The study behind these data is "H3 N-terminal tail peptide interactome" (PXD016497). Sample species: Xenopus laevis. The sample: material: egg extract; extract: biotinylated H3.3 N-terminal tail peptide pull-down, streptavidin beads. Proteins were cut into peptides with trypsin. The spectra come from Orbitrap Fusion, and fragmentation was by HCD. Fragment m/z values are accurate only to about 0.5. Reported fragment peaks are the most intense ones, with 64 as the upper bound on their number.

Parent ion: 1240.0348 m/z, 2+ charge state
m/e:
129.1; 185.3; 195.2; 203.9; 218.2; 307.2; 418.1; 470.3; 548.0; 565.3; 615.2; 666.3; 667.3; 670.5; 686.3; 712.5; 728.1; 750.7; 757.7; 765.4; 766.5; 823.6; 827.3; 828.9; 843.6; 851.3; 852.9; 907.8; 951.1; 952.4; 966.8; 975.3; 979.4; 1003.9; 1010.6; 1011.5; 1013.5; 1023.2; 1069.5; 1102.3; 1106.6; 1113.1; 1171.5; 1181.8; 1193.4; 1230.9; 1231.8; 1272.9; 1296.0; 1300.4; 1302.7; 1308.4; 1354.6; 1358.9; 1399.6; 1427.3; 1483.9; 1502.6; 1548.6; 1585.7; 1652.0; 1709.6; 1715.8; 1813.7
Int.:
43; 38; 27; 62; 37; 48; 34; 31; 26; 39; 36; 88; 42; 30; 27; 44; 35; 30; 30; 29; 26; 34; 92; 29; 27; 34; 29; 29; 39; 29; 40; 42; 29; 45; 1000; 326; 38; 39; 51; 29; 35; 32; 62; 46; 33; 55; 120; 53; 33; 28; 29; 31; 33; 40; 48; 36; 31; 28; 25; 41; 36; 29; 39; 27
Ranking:
1. NMVDPRDIDDDLEGEVTEECGK [99%]
Mods: none
Precursor error: +1.0 ppm
Cleavages seen: 9 of 21
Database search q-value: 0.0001
Order not shown by the fragments: N1-D4, P5-D9, D11-L12, E13-G14, C20-K22
Annotated peaks: 129.1 = y1-H2O, 218.2 = a2, 307.2 = y3, 418.1 = y4-H2O, 565.3 = y5, 666.3 = y6, 667.3 = y6 13C, 712.5 = y13++, 765.4 = y7, 1010.6 = y18++, 1171.5 = b10, 1231.8 = prec-NH3++, 1399.6 = b12, 1585.7 = b14, 1813.7 = b16